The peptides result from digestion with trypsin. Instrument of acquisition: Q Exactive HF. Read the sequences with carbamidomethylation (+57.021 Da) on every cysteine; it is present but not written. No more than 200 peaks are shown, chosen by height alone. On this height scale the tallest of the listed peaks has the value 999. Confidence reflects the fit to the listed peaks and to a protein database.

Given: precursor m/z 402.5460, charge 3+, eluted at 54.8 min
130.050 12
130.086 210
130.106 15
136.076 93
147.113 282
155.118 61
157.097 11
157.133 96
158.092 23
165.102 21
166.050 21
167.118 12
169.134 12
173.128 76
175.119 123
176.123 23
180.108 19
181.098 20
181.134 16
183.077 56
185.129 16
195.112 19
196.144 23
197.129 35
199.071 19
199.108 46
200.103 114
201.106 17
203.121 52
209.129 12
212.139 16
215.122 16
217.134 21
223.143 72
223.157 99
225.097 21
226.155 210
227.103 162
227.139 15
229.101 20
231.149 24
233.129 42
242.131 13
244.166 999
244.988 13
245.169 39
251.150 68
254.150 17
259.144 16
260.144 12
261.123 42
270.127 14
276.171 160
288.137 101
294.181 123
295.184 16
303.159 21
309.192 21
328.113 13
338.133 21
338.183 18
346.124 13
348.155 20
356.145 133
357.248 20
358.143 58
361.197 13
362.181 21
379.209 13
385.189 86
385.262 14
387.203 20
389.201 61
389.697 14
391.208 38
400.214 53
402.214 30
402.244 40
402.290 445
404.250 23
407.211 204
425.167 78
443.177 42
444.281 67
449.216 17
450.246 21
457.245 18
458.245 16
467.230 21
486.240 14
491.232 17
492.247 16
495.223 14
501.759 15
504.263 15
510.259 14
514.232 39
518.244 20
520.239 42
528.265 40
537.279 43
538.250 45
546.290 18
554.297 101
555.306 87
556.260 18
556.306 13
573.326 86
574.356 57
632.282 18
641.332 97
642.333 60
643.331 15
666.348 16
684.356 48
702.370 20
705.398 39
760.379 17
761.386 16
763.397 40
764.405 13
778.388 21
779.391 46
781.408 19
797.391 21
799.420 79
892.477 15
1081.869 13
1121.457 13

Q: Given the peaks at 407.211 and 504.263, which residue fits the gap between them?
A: The two peaks differ by 97.052; this matches proline (P), residue mass 97.053.

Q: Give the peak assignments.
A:
  244.166 y2
  147.113 y1
  226.155 y2-H2O
  130.086 y1-NH3
  407.211 b3
  227.103 internal PE
  276.171 b2
  356.145 internal PEE
  573.326 y5
  799.420 y7
  444.281 y4
  389.201 b3-H2O
  358.143 internal MPE
  400.214 y7^2
  684.356 y6-H2O
  199.108 internal PE-CO
  443.177 internal PEES
  245.169 y2 isotope
  391.208 y7-H2O^2
  338.133 internal PEE-H2O
  702.370 y6
  357.248 y3
  229.101 internal MP
  781.408 y7-H2O
  556.260 internal PEESI
  201.106 internal MP-CO
  259.144 b2-NH3
  504.263 b4
  227.139 y2-NH3
  486.240 internal KMPE
  328.113 internal EES-H2O
  346.124 internal EES
  260.144 internal KM

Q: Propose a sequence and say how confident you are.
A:
1. FKMPEESIPK: 99%

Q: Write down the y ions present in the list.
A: y1, y2, y3, y4, y5, y6 and y7.